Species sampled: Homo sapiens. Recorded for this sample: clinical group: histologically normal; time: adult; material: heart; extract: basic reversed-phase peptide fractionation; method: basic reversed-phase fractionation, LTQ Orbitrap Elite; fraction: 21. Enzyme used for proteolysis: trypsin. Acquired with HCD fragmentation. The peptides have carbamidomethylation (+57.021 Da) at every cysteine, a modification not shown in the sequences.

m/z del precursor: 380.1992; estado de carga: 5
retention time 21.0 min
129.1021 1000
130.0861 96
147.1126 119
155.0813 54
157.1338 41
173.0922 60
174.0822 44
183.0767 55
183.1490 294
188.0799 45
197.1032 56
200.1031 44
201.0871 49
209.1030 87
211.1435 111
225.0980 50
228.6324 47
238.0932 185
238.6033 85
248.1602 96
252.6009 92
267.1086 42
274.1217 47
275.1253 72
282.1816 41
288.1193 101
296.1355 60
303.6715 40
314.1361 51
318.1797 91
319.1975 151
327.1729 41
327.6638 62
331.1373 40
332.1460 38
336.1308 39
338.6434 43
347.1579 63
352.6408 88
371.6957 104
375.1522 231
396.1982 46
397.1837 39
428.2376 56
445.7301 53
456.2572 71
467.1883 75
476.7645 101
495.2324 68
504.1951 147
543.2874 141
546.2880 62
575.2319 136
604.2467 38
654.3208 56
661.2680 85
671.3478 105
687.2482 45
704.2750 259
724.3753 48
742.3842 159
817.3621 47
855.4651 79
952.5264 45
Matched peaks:
147.1126 y1
248.1602 y2
319.1975 y3
456.2572 y4
228.6324 y4++
543.2874 y5
671.3478 y6
742.3842 y7
371.6957 y7++
855.4651 y8
428.2376 y8++
952.5264 y9
476.7645 y9++
318.1797 y9+++
238.0932 b2
375.1522 b3
188.0799 b3++
504.1951 b4
252.6009 b4++
575.2319 b5
288.1193 b5++
704.2750 b6
352.6408 b6++
817.3621 b7
129.1021 y1-H2O
130.0861 y1-NH3
654.3208 y6-NH3
327.1729 y6-H2O++
327.6638 y6-NH3++
724.3753 y7-H2O
347.1579 a3
155.0813 int(AT-H2O)
173.0922 int(AT)
183.0767 int(EA-H2O)
183.1490 int(PL-CO)
197.1032 int(SH-CO)
200.1031 int(AQ)
201.0871 int(EA)
209.1030 int(HA)
211.1435 int(PL)
225.0980 int(SH)
267.1086 int(HE)
275.1253 int(HH)
282.1816 int(PLA)
296.1355 int(SHA)
397.1837 int(SHAT)
467.1883 int(HEAE)
Proposed sequence: (carb)-GHHEAEIKPLAQSHATK
Chance of being right: 0.99
Modifications: carbamylation on the N-terminus | Monoisotopic mass: 1895.9602 Da | Explained intensity: 86% | Bonds covered: 15 of 16 | Order taken from the database: G1-H2